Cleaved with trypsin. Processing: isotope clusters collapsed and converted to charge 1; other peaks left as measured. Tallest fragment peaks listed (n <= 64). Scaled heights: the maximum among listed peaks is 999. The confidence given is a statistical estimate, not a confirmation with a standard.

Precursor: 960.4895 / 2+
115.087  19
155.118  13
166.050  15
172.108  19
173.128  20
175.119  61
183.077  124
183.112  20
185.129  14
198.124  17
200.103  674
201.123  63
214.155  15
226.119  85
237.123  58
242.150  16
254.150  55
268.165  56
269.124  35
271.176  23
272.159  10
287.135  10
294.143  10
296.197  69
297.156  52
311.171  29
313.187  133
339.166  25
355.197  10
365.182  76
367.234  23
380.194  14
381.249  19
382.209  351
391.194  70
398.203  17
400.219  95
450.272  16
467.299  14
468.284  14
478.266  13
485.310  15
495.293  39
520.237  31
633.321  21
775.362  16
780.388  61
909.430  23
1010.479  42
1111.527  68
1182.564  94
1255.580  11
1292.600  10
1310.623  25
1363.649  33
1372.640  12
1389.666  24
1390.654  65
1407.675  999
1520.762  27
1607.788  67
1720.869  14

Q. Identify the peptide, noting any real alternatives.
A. AQISIPQATTEFIESER
Assignment confidence: 0.99

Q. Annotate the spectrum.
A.
172.11  a2
173.13  int(IS-CO)
175.12  y1
183.08  b2-NH3
183.11  int(IS-H2O)
198.12  int(PQ-CO)
200.10  b2
201.12  int(IS)
214.16  int(QI-CO)
226.12  int(PQ)
242.15  int(QI)
287.14  y2-NH3
297.16  int(PQA)
313.19  b3
382.21  b4-H2O
391.19  y3
398.20  int(PQAT)
400.22  b4
495.29  b5-H2O
520.24  y4
633.32  y5
780.39  y6
909.43  y7
1010.48  y8
1111.53  y9
1182.56  y10
1310.62  y11
1389.67  y12-H2O
1390.65  y12-NH3
1407.68  y12
1520.76  y13
1607.79  y14
1720.87  y15